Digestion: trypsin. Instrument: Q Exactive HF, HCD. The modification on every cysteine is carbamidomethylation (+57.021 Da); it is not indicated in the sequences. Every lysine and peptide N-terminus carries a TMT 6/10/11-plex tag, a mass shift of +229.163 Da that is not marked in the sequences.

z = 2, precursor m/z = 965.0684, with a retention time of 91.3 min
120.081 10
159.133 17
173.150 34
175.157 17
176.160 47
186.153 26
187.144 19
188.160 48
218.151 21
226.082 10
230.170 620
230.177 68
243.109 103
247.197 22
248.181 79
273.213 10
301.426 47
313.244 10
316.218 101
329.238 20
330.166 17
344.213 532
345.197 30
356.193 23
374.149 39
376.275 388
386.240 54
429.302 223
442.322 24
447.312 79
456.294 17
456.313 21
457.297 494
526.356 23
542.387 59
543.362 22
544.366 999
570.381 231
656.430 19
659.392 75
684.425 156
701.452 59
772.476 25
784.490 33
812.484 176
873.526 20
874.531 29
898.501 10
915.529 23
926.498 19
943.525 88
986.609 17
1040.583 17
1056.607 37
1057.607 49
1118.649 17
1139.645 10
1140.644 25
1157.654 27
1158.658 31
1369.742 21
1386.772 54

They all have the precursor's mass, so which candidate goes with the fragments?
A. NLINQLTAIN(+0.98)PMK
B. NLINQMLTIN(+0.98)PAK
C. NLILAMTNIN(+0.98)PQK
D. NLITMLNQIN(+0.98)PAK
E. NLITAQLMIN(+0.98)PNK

The answer is B, NLINQMLTIN(+0.98)PAK. b and y ions with a match: 6 for A, 15 for B, 6 for C, 9 for D and 4 for E.

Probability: 0.99
Ion assignments:
tag ion 230.17
int. NQ 243.11
a1 316.22
int. TIN(+0.98) 330.17
b1 344.21
int. INQ 356.19
int. NQM 374.15
y1 376.28
a2 429.30
y2 447.31
b2 457.30
y3-H2O 526.36
a3 542.39
y3 544.37
b3 570.38
a4 656.43
y4 659.39
b4 684.43
y5 772.48
a5 784.49
b5 812.48
y6 873.53
a6 915.53
b6-NH3 926.50
b6 943.53
y7 986.61
b7 1056.61
b8-H2O 1139.65
b8 1157.65
b8 M+1 1158.66